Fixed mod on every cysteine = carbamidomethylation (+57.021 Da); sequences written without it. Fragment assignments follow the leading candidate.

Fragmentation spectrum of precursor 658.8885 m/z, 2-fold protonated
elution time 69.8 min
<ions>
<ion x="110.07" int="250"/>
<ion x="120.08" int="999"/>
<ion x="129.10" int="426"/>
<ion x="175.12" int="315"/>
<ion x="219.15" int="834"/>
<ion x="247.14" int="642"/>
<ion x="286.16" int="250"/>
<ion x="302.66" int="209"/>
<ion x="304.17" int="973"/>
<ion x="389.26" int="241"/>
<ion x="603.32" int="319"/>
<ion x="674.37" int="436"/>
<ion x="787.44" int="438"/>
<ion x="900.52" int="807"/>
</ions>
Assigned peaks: 120.08 F immonium, 175.12 y1, 219.15 a2, 247.14 b2, 286.16 b3-H2O, 304.17 b3, 603.32 y6, 674.37 y7, 787.44 y8, 900.52 y9
Ranked matches:
#1 VFGIILAGGEGKR 0.99
PTMs: none
Formula: C60H101N17O16
Calculated mass: 1315.7612 Da
Intensity explained: 84%
Bonds covered: 7 of 12
Observed mass: 1315.762 Da
Order taken from the database: V1-F2, G8-K12

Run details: Sample source (organism): Microbacterium sp. LEw-1055. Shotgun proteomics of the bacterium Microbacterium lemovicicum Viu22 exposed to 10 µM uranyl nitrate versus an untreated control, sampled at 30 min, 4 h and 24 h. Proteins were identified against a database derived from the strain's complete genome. The digesting enzyme was trypsin. Measurements were performed with Q Exactive HF as the instrument.